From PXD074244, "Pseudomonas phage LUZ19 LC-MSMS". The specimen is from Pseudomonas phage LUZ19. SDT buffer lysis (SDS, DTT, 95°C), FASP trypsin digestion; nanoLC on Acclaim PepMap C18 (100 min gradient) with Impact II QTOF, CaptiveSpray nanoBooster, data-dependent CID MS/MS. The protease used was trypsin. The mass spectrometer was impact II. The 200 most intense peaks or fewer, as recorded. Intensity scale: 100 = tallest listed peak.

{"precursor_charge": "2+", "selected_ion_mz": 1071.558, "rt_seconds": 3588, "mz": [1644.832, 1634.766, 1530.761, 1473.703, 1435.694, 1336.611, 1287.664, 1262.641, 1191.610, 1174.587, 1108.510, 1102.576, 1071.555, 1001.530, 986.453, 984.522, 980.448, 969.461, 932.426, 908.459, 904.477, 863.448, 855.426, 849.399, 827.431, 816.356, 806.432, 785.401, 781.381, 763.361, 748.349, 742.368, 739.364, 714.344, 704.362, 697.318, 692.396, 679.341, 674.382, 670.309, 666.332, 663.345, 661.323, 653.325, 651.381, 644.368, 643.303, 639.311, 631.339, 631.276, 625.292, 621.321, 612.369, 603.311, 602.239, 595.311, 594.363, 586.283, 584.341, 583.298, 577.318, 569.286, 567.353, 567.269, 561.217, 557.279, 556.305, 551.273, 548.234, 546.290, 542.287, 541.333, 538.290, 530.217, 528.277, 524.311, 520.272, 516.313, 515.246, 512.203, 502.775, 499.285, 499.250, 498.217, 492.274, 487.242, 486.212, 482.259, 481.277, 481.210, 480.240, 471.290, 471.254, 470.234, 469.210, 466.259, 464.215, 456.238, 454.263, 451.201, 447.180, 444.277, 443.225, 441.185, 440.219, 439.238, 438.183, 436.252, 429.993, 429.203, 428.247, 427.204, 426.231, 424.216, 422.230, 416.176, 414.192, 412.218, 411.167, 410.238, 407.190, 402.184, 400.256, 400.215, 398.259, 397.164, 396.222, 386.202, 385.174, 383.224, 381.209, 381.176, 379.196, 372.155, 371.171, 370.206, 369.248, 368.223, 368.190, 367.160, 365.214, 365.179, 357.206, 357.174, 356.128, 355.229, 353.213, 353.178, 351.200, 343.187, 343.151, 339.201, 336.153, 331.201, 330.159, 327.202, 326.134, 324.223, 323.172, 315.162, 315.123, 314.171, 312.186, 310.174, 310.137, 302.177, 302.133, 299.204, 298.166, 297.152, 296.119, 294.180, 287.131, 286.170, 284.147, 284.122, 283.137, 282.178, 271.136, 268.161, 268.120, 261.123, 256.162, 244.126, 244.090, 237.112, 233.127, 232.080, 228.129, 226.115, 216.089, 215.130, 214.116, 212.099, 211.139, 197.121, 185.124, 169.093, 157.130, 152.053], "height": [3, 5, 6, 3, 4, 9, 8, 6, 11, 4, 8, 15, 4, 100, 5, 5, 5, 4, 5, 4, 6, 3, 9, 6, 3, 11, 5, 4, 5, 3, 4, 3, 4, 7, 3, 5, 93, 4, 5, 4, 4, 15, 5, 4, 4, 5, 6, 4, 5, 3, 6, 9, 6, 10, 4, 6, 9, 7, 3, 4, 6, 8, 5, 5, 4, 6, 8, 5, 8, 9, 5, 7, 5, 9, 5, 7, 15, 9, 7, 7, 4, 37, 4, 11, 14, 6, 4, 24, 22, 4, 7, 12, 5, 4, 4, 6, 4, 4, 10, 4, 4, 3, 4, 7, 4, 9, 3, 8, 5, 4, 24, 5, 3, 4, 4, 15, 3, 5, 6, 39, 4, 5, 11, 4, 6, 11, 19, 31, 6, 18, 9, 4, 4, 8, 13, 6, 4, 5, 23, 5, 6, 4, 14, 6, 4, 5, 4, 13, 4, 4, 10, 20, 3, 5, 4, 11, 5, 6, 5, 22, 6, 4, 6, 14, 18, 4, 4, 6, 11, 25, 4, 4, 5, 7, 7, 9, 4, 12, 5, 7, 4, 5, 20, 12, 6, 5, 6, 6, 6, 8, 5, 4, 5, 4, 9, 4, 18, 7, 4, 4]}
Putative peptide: IAAATALGGEGGATPPDPLTAYK
P(correct): 99%
Lower-ranked matches: none found
Modifications: none
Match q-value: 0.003
Species: Pseudomonas phage
Marked peaks:
b2: 185.124
GGE internal: 244.090
b3: 256.162
a4: 299.204
PPD internal: 310.137
y2: 310.174
b4: 327.202
TAY internal: 336.153
LGGE internal: 357.174
y3: 381.209
a5: 400.256
PPDP internal: 407.190
b5-18: 410.238
b5: 428.247
a6: 471.290
b6-18: 481.277
y4: 482.259
b6: 499.285
PPDPL internal: 520.272
PLTAY internal: 546.290
b7-18: 594.363
b7: 612.369
PPDPLT internal: 621.321
b8-18: 651.381
y6-18: 674.382
y6: 692.396
y8: 904.477
y19(2+): 908.459
y9: 1001.530
prec(2+): 1071.555
y10: 1102.576
y13: 1287.664
y15: 1473.703
y16: 1530.761